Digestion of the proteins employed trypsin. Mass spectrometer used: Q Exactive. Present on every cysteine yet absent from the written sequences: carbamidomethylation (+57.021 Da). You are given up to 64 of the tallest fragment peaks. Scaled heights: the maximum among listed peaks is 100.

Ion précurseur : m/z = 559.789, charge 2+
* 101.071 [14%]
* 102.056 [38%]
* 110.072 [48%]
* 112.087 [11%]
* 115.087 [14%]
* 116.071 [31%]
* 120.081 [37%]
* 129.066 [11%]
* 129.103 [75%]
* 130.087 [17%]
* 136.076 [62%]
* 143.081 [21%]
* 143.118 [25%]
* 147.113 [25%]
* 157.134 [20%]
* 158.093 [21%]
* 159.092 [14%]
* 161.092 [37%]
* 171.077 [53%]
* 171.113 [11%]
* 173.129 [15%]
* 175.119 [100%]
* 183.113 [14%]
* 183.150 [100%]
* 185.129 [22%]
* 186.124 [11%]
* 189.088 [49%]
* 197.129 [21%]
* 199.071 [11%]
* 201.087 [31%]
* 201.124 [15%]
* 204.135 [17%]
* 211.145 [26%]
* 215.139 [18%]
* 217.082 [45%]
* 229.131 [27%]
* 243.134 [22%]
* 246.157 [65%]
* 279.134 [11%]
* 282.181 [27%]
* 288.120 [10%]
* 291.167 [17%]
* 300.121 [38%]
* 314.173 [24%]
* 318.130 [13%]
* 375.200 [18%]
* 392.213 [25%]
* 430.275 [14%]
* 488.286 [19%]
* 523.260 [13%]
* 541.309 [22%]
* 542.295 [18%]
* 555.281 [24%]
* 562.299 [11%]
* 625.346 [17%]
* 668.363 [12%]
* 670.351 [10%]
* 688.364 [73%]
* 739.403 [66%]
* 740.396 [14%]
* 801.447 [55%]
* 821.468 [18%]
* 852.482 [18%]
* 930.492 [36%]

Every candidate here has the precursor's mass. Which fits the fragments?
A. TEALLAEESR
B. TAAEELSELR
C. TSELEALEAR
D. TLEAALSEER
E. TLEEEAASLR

The answer is C.

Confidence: 99%
Matched peaks:
m/z 175.119: y1
m/z 688.364: y6
m/z 246.157: y2
m/z 801.447: y7
m/z 171.077: b2-H2O
m/z 189.088: b2
m/z 102.056: immonium E
m/z 300.121: b3-H2O
m/z 161.092: a2
m/z 930.492: y8
m/z 229.131: y2-NH3
m/z 314.173: LEA internal
m/z 541.309: y5-H2O
m/z 158.093: y1-NH3
m/z 488.286: y4
m/z 375.200: y3
m/z 542.295: y5-NH3
m/z 318.130: b3
m/z 112.087: immonium R-NH3
m/z 670.351: y6-H2O